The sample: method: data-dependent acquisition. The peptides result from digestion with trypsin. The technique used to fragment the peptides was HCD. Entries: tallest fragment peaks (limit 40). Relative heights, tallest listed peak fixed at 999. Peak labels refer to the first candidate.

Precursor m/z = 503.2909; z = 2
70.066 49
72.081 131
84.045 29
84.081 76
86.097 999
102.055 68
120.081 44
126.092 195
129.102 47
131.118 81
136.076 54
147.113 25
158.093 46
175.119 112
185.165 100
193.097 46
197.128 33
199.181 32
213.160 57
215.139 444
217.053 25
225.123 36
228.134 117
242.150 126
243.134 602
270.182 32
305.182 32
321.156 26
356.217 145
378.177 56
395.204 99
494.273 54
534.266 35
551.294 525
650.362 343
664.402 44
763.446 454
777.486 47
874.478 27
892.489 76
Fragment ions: y1 (175.12) | y3 (395.20) | y4 (494.27) | y5 (551.29) | y6 (650.36) | y7 (763.45) | y8 (892.49) | b2 (243.13) | b3 (356.22) | y1-NH3 (158.09) | y2-NH3 (321.16) | y3-NH3 (378.18) | y5-NH3 (534.27) | b2-H2O (225.12) | a2 (215.14) | internal LV-CO (185.17) | internal LV (213.16) | internal LVG (270.18) | V immonium (72.08) | L/I immonium (86.10) | Y immonium (136.08)
Interpretation: LQ(deam)LVGVGYR (prob. 99%)
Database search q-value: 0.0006
Order not shown by the fragments: G7-Y8